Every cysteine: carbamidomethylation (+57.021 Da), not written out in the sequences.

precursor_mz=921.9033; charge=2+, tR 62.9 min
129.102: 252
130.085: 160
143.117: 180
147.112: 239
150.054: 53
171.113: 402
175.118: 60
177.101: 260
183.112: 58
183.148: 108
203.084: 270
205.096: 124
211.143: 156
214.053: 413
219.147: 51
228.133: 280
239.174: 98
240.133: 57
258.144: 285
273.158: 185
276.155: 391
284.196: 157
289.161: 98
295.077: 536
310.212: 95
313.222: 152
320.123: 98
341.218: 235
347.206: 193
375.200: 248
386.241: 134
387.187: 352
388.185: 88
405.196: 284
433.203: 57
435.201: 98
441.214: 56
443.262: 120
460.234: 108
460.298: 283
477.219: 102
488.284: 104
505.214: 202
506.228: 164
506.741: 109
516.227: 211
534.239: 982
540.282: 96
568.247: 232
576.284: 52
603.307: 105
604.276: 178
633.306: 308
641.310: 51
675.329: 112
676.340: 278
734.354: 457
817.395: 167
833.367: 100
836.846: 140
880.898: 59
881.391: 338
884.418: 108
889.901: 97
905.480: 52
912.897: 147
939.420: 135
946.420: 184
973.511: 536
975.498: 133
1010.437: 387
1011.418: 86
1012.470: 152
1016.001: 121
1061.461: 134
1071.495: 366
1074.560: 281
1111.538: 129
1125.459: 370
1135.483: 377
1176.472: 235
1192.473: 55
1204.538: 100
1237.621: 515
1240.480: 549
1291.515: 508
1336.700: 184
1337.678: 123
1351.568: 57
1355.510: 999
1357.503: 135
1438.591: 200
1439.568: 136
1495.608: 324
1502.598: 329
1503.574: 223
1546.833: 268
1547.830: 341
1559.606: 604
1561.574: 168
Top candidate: LGLGFDDDEM[Oxidation]TVEEEK
Probability: 99%
Precursor mass error: +2.4 ppm
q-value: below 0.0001
Protein: Heat shock protein 83 (A0A7M7J988)
Taxon: Nasonia vitripennis
Fragment annotation:
y11 1355.510
y4 534.239
y13 1559.606
y10 1240.480
y11-CH4SO 1291.515
y6 734.354
b2 171.113
y2 276.155
y8 1010.437
y9 1125.459
y3-H2O 387.187
y7 881.391
y13-CH4SO 1495.608
y5 633.306
y2-H2O 258.144
y3 405.196
int(GLG) 228.133
int(GF-CO) 177.101
y1-H2O 129.102
int(GLGF) 375.200
y1 147.112
b4 341.218
y4-H2O 516.227
b13 1438.591
a2 143.117
y7-CH4SO 817.395
y1-NH3 130.085
b3 284.196
a4 313.222
prec-H2O^2 912.897
y14^2 836.846
y9-CH4SO 1061.461
int(GF) 205.096
b6 603.307
b5 488.284
b8 833.367
int(GFD) 320.123
prec-CH4SO^2 889.901
b11-H2O 1192.473

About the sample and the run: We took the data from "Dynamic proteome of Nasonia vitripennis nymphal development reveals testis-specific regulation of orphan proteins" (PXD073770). Sampled organism(s): Nasonia vitripennis. Digest: trypsin. Spectrometer: Q Exactive HF.